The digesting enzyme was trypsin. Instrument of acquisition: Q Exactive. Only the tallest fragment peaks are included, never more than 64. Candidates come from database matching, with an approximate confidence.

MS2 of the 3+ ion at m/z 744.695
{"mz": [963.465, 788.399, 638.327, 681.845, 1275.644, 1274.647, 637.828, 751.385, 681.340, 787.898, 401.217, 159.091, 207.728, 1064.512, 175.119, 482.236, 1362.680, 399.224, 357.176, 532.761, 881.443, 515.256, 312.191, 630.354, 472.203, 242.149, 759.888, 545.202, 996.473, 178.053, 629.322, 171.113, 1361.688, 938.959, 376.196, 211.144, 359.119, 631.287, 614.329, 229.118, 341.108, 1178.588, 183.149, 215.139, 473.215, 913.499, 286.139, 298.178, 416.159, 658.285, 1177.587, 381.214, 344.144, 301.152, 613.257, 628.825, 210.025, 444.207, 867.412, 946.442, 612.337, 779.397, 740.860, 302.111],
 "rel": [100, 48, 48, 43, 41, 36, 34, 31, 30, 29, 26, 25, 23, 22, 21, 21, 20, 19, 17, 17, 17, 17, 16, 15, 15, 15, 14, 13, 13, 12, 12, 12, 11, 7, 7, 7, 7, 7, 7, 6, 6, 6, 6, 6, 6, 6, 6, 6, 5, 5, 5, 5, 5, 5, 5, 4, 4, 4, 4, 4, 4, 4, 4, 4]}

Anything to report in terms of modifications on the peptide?
No, there is none to report.

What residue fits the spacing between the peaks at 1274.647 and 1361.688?
Observed difference: 87.041. Matching residue: serine (S). Residue mass: 87.032.

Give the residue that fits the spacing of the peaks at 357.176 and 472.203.
Peak-to-peak difference 115.027; matches aspartate (D), residue mass 115.027.

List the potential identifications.
AGIDDWGGVSPLTPDHVNPER
Confidence in the match: 99%

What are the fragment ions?
175.119: y1 | 401.217: y3 | 515.256: y4 | 614.329: y5 | 751.385: y6 | 376.196: y6++ | 963.465: y8 | 482.236: y8++ | 1064.512: y9 | 532.761: y9++ | 1177.587: y10 | 1274.647: y11 | 637.828: y11++ | 1361.688: y12 | 681.340: y12++ | 787.898: y15++ | 242.149: b3 | 357.176: b4 | 472.203: b5 | 658.285: b6 | 946.442: y8-NH3 | 628.825: y11-H2O++ | 629.322: y11-NH3++ | 444.207: a5 | 171.113: internal GI | 183.149: internal PL-CO | 211.144: internal PL | 215.139: internal LT | 229.118: internal ID | 286.139: internal GID | 298.178: internal SPL | 301.152: internal GGVS | 302.111: internal DW | 312.191: internal PLT | 344.144: internal IDD | 399.224: internal SPLT | 416.159: internal DWGG | 159.091: immonium W | 638.327: y11++ iso1 | 681.845: y12++ iso1 | 788.399: y15++ iso1 | 1178.588: y10 iso1 | 1275.644: y11 iso1

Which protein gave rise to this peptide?
FO synthase (fbiC, A0A9R0P3F5), residues 328 to 348.

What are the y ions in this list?
y1, y3, y4, y5, y6, y8, y9, y10, y11, y12 and y15.